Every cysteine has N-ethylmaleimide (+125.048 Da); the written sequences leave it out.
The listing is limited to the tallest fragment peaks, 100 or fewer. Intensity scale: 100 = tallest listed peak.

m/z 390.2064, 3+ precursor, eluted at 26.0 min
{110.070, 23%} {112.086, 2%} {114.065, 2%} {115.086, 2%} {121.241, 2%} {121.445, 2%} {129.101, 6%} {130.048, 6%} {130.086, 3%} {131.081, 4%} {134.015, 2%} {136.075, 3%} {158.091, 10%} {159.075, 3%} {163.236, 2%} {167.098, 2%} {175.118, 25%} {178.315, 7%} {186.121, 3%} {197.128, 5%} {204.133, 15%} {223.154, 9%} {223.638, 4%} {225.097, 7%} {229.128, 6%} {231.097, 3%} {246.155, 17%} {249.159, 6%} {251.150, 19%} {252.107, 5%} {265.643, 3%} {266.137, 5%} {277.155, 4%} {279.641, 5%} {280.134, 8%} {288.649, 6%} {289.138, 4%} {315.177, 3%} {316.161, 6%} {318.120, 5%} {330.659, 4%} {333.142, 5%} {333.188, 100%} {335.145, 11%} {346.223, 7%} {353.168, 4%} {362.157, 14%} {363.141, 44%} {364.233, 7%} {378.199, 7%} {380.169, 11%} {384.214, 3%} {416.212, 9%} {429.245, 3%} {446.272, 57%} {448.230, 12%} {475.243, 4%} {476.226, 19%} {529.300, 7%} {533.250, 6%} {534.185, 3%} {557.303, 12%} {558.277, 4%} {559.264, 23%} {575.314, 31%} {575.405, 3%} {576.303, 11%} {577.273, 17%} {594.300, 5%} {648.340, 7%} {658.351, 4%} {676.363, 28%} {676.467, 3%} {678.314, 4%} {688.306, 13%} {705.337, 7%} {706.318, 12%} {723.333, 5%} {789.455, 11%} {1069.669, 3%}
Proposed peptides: {"QNHLTELSAR": 0.99}
Modifications: none; Monoisotopic mass: 1167.5996 Da; Error: -1.9 ppm; Share of listed intensity explained: 69%; Cleavages seen: 7 of 9; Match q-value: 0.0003; Neutral mass: 1167.597 Da
Explained peaks:
110.070: imm H
112.086: imm R-NH3
131.081: int(SA-CO)
158.091: y1-NH3
159.075: int(SA)
167.098: y3++
175.118: y1
223.154: int(HL-CO)
223.638: y4++
225.097: b2-H2O
229.128: y2-NH3
231.097: int(TE)
246.155: y2
251.150: int(HL)
252.107: int(NH)
288.649: b5-H2O++
289.138: b5-NH3++
315.177: y3-H2O
316.161: y3-NH3
333.188: y3
353.168: b6-H2O++
362.157: b3-H2O
363.141: b3-NH3
380.169: b3
429.245: y4-NH3
446.272: y4
475.243: b4-H2O
476.226: b4-NH3
557.303: y5-H2O
558.277: y5-NH3
575.314: y5
577.273: b5-NH3
594.300: b5
658.351: y6-H2O
676.363: y6
705.337: b6-H2O
706.318: b6-NH3
723.333: b6
789.455: y7

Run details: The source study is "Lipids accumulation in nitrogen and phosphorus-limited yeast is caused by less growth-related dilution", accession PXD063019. Species listed for the study: Yarrowia lipolytica and Rhodotorula toruloides. The sample: strain: IFO0880; material: cells; method: label-free data-dependent acquisition, Orbitrap Fusion Lumos. Proteolysis: trypsin. MS2 fragmentation method: HCD.